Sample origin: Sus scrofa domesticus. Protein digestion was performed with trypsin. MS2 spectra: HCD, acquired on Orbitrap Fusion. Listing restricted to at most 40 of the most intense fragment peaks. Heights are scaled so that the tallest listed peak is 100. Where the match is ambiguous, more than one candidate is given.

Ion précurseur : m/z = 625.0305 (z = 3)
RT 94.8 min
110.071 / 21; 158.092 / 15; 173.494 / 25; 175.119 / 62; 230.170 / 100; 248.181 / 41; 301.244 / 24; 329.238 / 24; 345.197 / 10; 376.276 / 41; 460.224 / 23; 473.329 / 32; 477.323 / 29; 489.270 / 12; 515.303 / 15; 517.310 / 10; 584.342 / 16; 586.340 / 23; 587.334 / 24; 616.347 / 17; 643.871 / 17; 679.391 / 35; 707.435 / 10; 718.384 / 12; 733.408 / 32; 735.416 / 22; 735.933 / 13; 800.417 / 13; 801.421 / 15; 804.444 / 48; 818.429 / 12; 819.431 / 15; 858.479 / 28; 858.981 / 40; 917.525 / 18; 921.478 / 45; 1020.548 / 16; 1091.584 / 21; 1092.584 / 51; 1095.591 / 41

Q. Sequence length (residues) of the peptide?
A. It has 12 residues.

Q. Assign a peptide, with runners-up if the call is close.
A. [+229.1629]-DDLK[+229.1629]ENIAIVER 0.99

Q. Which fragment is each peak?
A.
mz,ion
158.092,y1-NH3
175.119,y1
230.170,intact tag
345.197,b1
460.224,b2
587.334,b6++
643.871,b7++
679.391,b8++
707.435,y10++
735.933,b9++

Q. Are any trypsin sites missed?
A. Cleavage did not occur after K4; the total is 1.

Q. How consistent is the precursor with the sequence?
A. Calculated m/z 625.0314 implies an error of -1.4 ppm.

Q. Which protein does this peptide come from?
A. Myosin-7 (MYH7, P79293), residues 1665 to 1676 (not unique: other genes encoding it, 13).